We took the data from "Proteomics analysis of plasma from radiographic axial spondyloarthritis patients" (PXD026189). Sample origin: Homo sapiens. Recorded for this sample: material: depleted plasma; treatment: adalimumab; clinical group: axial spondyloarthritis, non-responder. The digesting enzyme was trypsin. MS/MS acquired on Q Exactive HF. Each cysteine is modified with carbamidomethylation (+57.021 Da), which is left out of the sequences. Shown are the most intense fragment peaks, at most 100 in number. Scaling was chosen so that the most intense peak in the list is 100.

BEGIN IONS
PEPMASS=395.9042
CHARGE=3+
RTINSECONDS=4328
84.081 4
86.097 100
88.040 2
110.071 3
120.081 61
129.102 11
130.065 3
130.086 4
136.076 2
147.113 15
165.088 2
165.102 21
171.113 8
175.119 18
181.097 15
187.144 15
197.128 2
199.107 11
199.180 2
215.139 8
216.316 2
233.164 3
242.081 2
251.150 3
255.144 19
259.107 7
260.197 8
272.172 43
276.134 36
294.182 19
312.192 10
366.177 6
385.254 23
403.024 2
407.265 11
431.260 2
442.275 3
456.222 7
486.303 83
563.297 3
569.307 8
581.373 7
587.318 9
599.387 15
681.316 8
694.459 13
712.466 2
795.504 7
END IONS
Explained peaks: 175.12 y1 +R; 272.17 y2 +P; 385.25 y3 +L; 486.30 y4 +T; 599.39 y5 +L; 712.47 y6 +L; 407.27 y7^2 +T; 276.13 b2 +FQ; 587.32 b5 +PTL; 255.14 y2-NH3; 581.37 y5-H2O; 694.46 y6-H2O; 795.50 y7-H2O; 259.11 b2-NH3; 456.22 b4-H2O; 569.31 b5-H2O; 171.11 internal PT-CO; 181.10 internal PT-H2O; 187.14 internal TL-CO; 197.13 internal TL-H2O; 199.11 internal PT; 215.14 internal TL; 294.18 internal PTL-H2O; 312.19 internal PTL; 86.10 L/I immonium; 120.08 F immonium
Best candidate: FQPTLLTLPR, probability 99%
Theoretical neutral mass: 1184.6917 Da; Share of listed intensity explained: 83%; Stretches of unproven order: F1-Q2